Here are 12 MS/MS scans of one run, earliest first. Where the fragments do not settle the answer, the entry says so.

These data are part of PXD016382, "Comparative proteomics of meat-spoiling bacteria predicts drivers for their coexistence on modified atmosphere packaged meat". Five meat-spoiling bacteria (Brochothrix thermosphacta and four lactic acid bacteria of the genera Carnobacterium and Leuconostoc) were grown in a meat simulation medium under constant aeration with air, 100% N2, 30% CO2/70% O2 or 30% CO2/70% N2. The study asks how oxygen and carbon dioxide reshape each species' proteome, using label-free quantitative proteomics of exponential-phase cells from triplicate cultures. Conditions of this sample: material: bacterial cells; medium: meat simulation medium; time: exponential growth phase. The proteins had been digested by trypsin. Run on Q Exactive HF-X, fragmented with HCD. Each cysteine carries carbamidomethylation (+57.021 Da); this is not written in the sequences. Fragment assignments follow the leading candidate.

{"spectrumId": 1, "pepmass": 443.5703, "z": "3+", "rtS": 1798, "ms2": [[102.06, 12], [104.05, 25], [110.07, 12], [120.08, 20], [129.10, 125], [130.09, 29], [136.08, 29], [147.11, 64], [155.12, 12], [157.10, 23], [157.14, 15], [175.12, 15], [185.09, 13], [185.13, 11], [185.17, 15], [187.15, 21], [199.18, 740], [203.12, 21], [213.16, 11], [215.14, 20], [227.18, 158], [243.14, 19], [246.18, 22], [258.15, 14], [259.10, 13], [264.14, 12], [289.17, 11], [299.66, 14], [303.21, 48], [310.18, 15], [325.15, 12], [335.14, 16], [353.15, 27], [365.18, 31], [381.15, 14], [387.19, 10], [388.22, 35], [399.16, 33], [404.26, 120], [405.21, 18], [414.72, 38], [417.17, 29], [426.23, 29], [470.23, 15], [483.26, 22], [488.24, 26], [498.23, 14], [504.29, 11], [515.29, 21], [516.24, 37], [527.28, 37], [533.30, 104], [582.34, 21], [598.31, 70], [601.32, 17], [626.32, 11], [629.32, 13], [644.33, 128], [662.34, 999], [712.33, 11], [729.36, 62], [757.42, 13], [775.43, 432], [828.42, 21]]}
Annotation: 175.12 is y1 +R, 289.17 is y2 +N, 426.23 is y3 +H, 527.28 is y4 +T, 264.14 is y4++, 598.31 is y5 +A, 299.66 is y5++, 729.36 is y6 +M, 365.18 is y6++, 828.42 is y7 +V, 414.72 is y7++, 712.33 is y6-NH3, 483.26 is b5-H2O, 582.34 is b6-H2O, 104.05 is M immonium, 110.07 is H immonium
Likeliest peptide: QGTTIVMATHNR - good
Calculated mass: 1327.6667 Da | Explained intensity: 11% | Backbone bonds with an ion: 7 of 11 | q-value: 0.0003

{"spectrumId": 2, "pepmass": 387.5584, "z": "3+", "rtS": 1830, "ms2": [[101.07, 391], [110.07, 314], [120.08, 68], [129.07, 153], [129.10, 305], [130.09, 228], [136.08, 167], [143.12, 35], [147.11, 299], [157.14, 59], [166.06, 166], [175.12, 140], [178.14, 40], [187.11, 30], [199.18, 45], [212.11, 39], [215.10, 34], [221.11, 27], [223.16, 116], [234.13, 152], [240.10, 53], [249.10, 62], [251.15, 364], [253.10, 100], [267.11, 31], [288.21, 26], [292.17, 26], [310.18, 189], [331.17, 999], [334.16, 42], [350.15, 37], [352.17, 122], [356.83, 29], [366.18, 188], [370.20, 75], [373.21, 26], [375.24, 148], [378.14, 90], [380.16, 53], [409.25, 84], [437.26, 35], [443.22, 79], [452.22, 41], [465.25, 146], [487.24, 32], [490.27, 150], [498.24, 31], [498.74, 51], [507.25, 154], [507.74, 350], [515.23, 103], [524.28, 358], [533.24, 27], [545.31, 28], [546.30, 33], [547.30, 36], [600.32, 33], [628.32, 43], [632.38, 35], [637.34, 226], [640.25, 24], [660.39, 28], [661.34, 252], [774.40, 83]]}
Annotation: 147.11 is y1 +K, 632.38 is y6, 545.31 is y11++, 130.09 is y1-NH3, 221.11 is b5-NH3++, 120.08 is F immonium
Likeliest peptide: AKGNSAPAVAFK - good
Calculated mass: 1159.6350 Da | Explained intensity: 9% | Backbone bonds with an ion: 3 of 11 | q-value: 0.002

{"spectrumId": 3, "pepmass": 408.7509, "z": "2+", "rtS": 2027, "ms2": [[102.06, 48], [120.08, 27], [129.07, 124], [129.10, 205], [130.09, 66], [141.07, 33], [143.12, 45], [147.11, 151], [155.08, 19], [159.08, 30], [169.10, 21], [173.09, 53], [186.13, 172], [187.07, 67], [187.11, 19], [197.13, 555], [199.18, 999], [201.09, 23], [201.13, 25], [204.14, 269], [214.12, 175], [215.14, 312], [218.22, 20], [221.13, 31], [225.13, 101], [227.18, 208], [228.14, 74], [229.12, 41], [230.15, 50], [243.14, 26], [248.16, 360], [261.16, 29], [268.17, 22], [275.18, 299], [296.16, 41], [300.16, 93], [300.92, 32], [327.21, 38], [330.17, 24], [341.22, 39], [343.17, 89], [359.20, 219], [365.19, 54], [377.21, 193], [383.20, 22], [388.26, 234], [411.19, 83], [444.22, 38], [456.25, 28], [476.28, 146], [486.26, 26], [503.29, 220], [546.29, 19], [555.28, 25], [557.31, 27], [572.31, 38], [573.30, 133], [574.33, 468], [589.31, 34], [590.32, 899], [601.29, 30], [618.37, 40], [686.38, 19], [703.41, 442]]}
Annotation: 147.11 is y1 +K, 248.16 is y2 +T, 377.21 is y3 +E, 476.28 is y4 +V, 590.32 is y5 +N, 703.41 is y6 +L, 227.18 is b2 +LL, 341.22 is b3 +N, 129.10 is y1-H2O, 130.09 is y1-NH3, 230.15 is y2-H2O, 359.20 is y3-H2O, 572.31 is y5-H2O, 573.30 is y5-NH3, 686.38 is y6-NH3, 199.18 is a2, 186.13 is NV-CO internal, 201.13 is VE-CO internal, 214.12 is NV internal, 228.14 is LN internal, 229.12 is VE internal, 327.21 is LNV internal, 330.17 is VET internal, 343.17 is NVE internal, 444.22 is NVET internal, 456.25 is LNVE internal, 102.06 is E immonium
Likeliest peptide: LLNVETK - firm
Calculated mass: 815.4753 Da | Explained intensity: 58% | Backbone bonds with an ion: 6 of 6 | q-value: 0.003

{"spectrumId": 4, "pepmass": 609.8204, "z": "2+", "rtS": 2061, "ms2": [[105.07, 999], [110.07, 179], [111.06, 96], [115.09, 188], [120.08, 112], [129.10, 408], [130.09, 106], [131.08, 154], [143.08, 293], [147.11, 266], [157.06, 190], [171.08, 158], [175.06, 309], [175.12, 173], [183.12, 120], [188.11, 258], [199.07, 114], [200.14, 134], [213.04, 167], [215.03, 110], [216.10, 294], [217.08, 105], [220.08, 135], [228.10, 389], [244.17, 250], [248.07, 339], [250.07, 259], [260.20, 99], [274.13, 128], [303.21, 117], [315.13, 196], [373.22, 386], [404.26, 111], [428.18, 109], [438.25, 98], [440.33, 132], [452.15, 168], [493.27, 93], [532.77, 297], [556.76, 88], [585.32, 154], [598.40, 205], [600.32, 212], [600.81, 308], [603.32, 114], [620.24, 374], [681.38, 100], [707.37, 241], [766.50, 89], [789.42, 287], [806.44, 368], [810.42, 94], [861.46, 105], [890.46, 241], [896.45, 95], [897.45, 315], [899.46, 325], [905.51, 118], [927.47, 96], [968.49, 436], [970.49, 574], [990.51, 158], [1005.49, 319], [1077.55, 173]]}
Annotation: none
Likeliest peptide: no confident match

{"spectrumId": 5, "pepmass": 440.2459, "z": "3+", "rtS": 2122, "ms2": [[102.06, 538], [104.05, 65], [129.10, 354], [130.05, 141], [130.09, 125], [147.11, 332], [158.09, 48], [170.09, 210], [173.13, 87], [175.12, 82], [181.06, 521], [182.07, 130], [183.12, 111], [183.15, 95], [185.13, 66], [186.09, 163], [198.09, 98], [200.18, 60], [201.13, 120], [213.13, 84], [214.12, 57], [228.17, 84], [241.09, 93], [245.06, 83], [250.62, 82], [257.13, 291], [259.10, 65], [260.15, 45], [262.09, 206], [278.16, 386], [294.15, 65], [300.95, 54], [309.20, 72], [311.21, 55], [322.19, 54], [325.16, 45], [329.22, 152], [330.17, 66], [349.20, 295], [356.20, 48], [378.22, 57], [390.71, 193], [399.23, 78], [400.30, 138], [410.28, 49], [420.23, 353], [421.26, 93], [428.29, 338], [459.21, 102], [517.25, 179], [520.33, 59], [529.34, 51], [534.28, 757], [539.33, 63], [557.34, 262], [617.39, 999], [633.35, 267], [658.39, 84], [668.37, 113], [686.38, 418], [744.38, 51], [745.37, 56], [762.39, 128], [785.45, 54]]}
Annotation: 147.11 is y1 +K, 278.16 is y2 +M, 349.20 is y3 +A, 420.23 is y4 +A, 534.28 is y5 +N, 633.35 is y6 +V, 762.39 is y7 +E, 228.17 is b2 +KV, 329.22 is b3 +T, 428.29 is b4 +V, 557.34 is b5 +E, 686.38 is b6 +E, 785.45 is b7 +V, 129.10 is y1-H2O, 130.09 is y1-NH3, 260.15 is y2-H2O, 517.25 is y5-NH3, 744.38 is y7-H2O, 745.37 is y7-NH3, 311.21 is b3-H2O, 410.28 is b4-H2O, 539.33 is b5-H2O, 668.37 is b6-H2O, 200.18 is a2, 400.30 is a4, 529.34 is a5, 658.39 is a6, 158.09 is NA-CO internal, 173.13 is VT-CO internal, 183.12 is VT-H2O internal, 186.09 is NA internal, 201.13 is VT internal, 214.12 is VN internal, 241.09 is EE-H2O internal, 257.13 is NAA internal, 259.10 is EE internal, 330.17 is TVE internal, 356.20 is VNAA internal, 459.21 is TVEE internal, 102.06 is E immonium, 104.05 is M immonium
Likeliest peptide: KVTVEEVNAAMK - firm
Calculated mass: 1317.6962 Da | Explained intensity: 67% | Backbone bonds with an ion: 10 of 11 | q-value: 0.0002

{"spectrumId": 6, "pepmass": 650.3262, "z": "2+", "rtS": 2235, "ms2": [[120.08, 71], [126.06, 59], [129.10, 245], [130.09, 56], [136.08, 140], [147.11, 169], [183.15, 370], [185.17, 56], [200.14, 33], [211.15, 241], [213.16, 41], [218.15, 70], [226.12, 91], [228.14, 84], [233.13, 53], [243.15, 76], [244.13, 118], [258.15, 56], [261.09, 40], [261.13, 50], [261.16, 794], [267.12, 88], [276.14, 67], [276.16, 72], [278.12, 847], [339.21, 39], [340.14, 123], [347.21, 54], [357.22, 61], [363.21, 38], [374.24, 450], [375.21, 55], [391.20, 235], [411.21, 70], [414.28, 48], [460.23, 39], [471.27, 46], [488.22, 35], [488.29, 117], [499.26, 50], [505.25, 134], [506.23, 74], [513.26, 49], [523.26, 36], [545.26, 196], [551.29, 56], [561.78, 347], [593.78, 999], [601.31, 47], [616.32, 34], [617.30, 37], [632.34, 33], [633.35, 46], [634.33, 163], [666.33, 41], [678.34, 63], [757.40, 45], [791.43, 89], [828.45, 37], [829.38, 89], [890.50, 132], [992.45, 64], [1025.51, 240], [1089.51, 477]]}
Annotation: 147.11 is y1 +K, 218.15 is y2 +A, 551.29 is y5 +SM[+15.9949]V, 666.33 is y6 +D, 829.38 is y7 +Y, 992.45 is y8 +Y, 1089.51 is y9 +P, 545.26 is y9++, 593.78 is y10++ +P, 211.15 is b2 +IP, 471.27 is b4 +PY, 634.33 is b5 +Y, 129.10 is y1-H2O, 130.09 is y1-NH3, 200.14 is y2-H2O, 488.22 is y8-NH3++, 1025.51 is y9-CH4SO, 513.26 is y9-CH4SO++, 561.78 is y10-CH4SO++, 616.32 is b5-H2O, 183.15 is a2, 136.08 is Y immonium
Likeliest peptide: IPPYYDSM[+15.9949]VAK - firm
Calculated mass: 1298.6217 Da | Explained intensity: 46% | Backbone bonds with an ion: 8 of 10 | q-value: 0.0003

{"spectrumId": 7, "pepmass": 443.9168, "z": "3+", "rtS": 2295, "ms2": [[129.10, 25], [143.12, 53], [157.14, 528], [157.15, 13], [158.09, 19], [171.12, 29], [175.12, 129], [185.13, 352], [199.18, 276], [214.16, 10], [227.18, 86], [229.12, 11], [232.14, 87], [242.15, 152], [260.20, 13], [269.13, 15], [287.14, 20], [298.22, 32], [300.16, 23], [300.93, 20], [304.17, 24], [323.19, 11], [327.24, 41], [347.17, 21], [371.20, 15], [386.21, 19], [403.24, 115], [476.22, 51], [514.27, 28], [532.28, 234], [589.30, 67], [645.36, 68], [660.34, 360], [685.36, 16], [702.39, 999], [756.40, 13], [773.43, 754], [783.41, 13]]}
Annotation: none
Likeliest peptide: no peptide assigned

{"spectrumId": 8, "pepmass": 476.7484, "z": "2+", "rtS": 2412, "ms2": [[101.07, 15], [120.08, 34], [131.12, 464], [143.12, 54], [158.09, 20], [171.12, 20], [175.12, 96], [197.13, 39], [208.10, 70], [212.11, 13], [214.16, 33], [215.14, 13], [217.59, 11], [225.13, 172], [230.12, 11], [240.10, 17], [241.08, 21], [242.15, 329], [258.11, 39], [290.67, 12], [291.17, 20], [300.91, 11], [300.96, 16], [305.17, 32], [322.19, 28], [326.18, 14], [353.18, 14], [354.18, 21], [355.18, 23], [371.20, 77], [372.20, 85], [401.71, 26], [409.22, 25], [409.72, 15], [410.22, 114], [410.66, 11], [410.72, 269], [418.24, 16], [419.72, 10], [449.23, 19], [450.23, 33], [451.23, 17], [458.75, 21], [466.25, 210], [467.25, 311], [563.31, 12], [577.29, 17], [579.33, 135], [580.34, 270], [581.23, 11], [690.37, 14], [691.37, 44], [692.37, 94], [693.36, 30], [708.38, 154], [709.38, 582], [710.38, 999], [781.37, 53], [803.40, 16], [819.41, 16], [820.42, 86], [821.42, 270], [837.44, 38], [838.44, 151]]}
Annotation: none
Likeliest peptide: not identified

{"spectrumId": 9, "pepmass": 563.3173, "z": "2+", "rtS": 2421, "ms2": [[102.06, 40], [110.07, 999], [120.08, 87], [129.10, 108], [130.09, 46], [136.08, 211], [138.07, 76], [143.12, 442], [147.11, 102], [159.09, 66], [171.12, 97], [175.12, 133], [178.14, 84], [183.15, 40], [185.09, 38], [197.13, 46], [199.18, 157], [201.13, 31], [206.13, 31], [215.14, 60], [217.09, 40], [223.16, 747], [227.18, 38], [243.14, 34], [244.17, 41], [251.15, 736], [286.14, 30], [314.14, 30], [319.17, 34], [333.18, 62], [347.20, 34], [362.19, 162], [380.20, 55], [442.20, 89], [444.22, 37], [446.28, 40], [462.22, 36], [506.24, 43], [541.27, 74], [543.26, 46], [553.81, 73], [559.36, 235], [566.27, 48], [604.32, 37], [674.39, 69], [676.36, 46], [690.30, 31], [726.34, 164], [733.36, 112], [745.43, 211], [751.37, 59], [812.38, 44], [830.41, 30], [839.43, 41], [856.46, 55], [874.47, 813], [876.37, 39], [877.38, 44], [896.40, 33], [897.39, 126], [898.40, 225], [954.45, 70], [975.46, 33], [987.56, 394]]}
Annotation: 175.12 is y1 +R, 446.28 is y4 +ASI, 559.36 is y5 +L, 674.39 is y6 +D, 745.43 is y7 +A, 874.47 is y8 +E, 987.56 is y9 +L, 251.15 is b2 +HL, 380.20 is b3 +E, 566.27 is b5 +AD, 856.46 is y8-H2O, 362.19 is b3-H2O, 223.16 is a2, 553.81 is parent-H2O++, 201.13 is SI internal, 215.14 is LE-CO internal, 243.14 is LE internal, 102.06 is E immonium, 110.07 is H immonium
Likeliest peptide: HLEADLASIR with an M+1 precursor - good
Calculated mass: 1123.5986 Da | Explained intensity: 59% | Backbone bonds with an ion: 7 of 9
Likely interfering peptide: GIDYSEIAEK (2+), giving 147.11 is y1, 171.12 is b2, 286.14 is b3, 347.20 is y3, 676.36 is y6, 954.45 is y8

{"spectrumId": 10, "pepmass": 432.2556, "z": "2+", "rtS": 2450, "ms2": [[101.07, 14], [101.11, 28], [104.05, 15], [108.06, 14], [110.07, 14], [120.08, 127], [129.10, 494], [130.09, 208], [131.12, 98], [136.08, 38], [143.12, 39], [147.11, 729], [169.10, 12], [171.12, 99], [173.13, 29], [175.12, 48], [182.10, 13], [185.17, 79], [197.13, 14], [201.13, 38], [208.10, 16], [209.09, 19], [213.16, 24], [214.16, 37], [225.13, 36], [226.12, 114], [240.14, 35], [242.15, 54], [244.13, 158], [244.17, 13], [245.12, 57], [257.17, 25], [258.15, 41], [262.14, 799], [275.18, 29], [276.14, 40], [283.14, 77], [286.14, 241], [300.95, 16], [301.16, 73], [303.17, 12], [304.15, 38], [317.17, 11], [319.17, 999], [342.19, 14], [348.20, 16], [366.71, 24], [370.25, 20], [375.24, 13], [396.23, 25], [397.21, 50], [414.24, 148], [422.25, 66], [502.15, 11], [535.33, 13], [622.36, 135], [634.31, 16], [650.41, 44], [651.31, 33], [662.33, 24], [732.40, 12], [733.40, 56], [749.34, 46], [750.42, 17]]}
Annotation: 147.11 is y1 +K, 275.18 is y2 +Q, 422.25 is y3 +F, 535.33 is y4 +I, 622.36 is y5 +S, 750.42 is y6 +Q, 242.15 is b2 +LQ, 129.10 is y1-H2O, 130.09 is y1-NH3, 257.17 is y2-H2O, 258.15 is y2-NH3, 303.17 is y5-NH3++, 733.40 is y6-NH3, 366.71 is y6-H2O++, 225.13 is b2-NH3, 214.16 is a2, 348.20 is SIF internal, 101.07 is Q immonium, 101.11 is K immonium, 120.08 is F immonium
Likeliest peptide: LQSIFQK - good
Calculated mass: 862.4913 Da | Explained intensity: 37% | Backbone bonds with an ion: 6 of 6 | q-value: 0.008

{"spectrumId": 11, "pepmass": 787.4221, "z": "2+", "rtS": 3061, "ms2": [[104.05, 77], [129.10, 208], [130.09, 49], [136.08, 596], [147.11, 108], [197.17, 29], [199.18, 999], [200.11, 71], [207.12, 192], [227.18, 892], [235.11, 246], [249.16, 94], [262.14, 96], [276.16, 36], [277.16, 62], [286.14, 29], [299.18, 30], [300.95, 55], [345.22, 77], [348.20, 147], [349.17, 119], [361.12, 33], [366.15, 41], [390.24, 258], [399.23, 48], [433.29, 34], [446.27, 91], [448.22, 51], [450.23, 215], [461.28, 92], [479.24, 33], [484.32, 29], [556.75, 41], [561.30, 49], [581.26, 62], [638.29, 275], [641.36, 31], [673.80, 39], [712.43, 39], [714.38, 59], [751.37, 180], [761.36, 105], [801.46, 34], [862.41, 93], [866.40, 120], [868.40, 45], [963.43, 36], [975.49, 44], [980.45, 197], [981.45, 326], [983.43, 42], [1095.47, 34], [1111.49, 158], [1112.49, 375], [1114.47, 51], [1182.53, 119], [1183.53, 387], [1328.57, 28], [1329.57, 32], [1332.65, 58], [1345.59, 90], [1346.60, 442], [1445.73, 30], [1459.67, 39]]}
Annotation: 147.11 is y1 +K, 262.14 is y2 +D, 448.22 is y3 +W, 761.36 is y6 +PTD, 862.41 is y7 +T, 975.49 is y8 +I, 1332.65 is y11 +EDL, 1445.73 is y12 +I, 712.43 is b6, 129.10 is y1-H2O, 130.09 is y1-NH3
Likeliest peptide: KIEDLITPTDWDK - good
Calculated mass: 1572.8035 Da | Explained intensity: 10% | Backbone bonds with an ion: 8 of 12 | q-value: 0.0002
Likely interfering peptide: ILYAMNDLGMTSDK (2+), giving 227.18 is b2, 390.24 is b3, 450.23 is y4, 461.28 is b4, 581.26 is y5, 638.29 is y6, 751.37 is y7, 866.40 is y8, 980.45 is y9, 1111.49 is y10, 1182.53 is y11, 1345.59 is y12

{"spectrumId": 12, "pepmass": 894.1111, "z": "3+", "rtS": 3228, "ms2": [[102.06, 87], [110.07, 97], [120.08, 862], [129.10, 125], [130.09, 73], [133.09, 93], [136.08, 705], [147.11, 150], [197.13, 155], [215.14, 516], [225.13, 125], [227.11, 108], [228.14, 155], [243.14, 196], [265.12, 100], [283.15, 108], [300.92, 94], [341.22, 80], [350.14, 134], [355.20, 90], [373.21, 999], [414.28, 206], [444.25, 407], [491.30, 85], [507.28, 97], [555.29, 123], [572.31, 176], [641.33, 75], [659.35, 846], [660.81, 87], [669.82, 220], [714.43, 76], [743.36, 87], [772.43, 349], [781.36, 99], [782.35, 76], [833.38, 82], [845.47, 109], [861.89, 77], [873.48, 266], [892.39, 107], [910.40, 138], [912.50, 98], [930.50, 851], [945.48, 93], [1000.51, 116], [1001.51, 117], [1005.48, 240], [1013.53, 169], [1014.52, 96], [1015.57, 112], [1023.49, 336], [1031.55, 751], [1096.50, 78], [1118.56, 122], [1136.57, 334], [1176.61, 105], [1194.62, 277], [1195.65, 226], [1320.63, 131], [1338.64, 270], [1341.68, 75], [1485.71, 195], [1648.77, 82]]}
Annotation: none
Likeliest peptide: not identified